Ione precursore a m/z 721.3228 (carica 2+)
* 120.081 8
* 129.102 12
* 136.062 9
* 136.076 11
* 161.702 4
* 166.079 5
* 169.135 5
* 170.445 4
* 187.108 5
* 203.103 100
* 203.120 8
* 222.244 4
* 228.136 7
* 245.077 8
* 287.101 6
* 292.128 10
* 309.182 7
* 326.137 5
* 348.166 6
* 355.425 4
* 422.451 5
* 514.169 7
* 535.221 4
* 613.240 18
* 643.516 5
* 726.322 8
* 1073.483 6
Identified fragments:
203.103: y2 +PS
514.169: b4
613.240: b5 +V
726.322: b6 +I
535.221: b10++
228.136: internal GAV
Putative peptide: NM[+15.9949]HDVIGNDGAVPS
Confidence in the match: 0.85
PTMs: oxidation on M2
Intensity explained: 51%
Cleavages seen: 5 of 13
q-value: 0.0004
Source protein: Thioredoxin reductase, putative (AFUA_5G03540, Q4WEM5)
Residues the ladder does not order: N1-D4, G7-G10, A11-V12, P13-S14

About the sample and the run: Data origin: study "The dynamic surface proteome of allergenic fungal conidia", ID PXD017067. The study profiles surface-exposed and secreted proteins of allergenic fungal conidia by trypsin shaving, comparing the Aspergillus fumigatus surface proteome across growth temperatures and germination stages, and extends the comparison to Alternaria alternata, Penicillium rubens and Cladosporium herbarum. The sample: strain: CEA10; material: resting conidia. Digestion was done with trypsin. Which instrument? Q Exactive.